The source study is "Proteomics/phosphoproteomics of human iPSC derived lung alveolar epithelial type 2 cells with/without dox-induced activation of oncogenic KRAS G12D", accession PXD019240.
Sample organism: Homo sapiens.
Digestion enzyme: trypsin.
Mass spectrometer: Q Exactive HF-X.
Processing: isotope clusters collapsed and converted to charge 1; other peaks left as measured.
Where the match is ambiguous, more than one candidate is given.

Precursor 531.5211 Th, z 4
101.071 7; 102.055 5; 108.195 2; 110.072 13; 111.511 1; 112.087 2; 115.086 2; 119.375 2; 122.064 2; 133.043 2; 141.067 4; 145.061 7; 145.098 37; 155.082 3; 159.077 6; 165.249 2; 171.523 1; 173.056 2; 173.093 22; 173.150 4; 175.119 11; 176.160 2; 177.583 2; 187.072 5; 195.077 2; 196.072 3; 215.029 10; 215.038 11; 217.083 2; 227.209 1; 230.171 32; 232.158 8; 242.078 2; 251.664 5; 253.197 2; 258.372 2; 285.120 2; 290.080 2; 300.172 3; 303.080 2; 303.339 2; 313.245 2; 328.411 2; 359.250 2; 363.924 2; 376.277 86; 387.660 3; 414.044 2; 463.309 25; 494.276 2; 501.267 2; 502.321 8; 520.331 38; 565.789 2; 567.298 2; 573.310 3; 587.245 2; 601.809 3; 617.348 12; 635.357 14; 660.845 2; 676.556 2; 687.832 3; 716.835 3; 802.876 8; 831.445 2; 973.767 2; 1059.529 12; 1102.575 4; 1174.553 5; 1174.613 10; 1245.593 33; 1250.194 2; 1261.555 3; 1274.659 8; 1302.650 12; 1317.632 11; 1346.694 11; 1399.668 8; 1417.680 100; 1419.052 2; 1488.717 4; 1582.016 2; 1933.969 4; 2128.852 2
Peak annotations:
ion	m/z
y(1)	376.277
y(2)	463.309
y(2)^2	232.158
y(3)	520.331
y(4)	635.357
b(2)	173.093
b(6)	831.445
b(7)^2	494.276
b(10)	1302.650
b(11)	1417.680
b(12)	1488.717
y(1)-NH3	359.250
y(3)-H2O	502.321
y(3)-H2O^2	251.664
y(4)-H2O	617.348
y(14)-NH3	1933.969
b(2)-H2O	155.082
b(11)-H2O	1399.668
a(2)	145.098
a(10)	1274.659
int. GS	145.061
int. AD-CO	159.077
int. DG	173.056
int. AD	187.072
E immonium	102.055
R-NH3 immonium	112.087
tag ion	230.171
Top hit: TAADK[TMT6plex]DRGEEDADGSK[TMT6plex]
Conf.: 99%
Could also be: none
Modified residues: a TMT 6/10/11-plex tag on K5 and a TMT 6/10/11-plex tag on K16 | Molecular formula: C80[13C]8H145N23[15N]2O35 | Calculated mass: 2122.0544 Da | Matched intensity: 66% | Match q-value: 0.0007 | Protein's organism: Homo sapiens